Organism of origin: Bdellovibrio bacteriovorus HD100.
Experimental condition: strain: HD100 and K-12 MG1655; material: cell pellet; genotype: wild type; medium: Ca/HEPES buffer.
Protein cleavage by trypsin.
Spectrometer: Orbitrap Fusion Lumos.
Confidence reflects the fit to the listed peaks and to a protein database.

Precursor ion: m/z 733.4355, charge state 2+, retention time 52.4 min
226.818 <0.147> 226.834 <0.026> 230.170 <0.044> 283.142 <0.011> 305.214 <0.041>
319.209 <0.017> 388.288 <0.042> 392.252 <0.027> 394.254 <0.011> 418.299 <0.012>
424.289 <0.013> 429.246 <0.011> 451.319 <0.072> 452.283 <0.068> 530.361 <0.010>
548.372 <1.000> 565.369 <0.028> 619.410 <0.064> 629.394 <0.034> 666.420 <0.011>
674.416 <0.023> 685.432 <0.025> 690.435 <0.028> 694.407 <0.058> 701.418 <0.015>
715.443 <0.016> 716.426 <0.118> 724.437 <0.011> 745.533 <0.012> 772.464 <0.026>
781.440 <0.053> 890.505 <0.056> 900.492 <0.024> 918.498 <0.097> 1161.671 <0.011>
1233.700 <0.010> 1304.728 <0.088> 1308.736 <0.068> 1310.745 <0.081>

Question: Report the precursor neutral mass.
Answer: Subtract 1.00728 from the m/z and multiply the result by 2: 1464.856 Da.

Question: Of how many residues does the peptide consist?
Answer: 7 residues long.

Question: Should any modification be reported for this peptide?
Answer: Affirmative: a TMTpro tag on the N-terminus and a TMTpro tag on K7.

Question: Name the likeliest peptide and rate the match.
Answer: (+304.21)-FLESHPK(+304.21) [99%]

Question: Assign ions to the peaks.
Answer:
whole tag 305.214
a1 424.289
y1 451.319
b1 452.283
y2-H2O 530.361
y2 548.372
b2 565.369
a3 666.420
y3 685.432
b3 694.407
prec-H2O++ 724.437
y4 772.464
b4 781.440
a5 890.505
b5-H2O 900.492
b5 918.498

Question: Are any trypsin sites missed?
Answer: There are none.